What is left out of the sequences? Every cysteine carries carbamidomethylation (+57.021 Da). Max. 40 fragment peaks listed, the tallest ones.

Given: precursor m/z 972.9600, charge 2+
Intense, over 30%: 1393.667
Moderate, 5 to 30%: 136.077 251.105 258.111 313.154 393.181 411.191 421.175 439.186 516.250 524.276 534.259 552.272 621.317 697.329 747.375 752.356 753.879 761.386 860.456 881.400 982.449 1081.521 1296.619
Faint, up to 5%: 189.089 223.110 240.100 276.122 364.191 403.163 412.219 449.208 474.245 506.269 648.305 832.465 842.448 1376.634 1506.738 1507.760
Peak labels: y4 at 474.245; y5 at 621.317; y6 at 752.356; y7 at 881.400; y8 at 982.449; y9 at 1081.521; y11 at 1296.619; y12 at 1393.667; y12^2+ at 697.329; y13 at 1506.738; y13^2+ at 753.879; b2 at 189.089; b3 at 276.122; b4 at 439.186; b5 at 552.272; y12-NH3 at 1376.634; b3-H2O at 258.111; b4-H2O at 421.175; b5-H2O at 534.259; a4 at 411.191; a5 at 524.276; int SY-CO at 223.110; int SY at 251.105; int PSQ at 313.154; int SYL at 364.191; imm. Y at 136.077
Best hit: STSYLPSQVTEMFNQGR (very strong, 99%)
PTMs: none | Formula: C83H129N23O29S | Monoisotopic mass: 1943.9047 Da | Matched intensity: 81% | Cleavages seen: 11 of 16 | From protein: WD repeat domain phosphoinositide-interacting protein 2 (WIPI2, Q9Y4P8) | Position in protein: 302-318 | Species: Homo sapiens | Precursor neutral mass: 1943.905 Da | Order taken from the database: S1-T2, S7-Q8, N14-R17

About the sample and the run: organism=Homo sapiens. Fragmentation technique: HCD.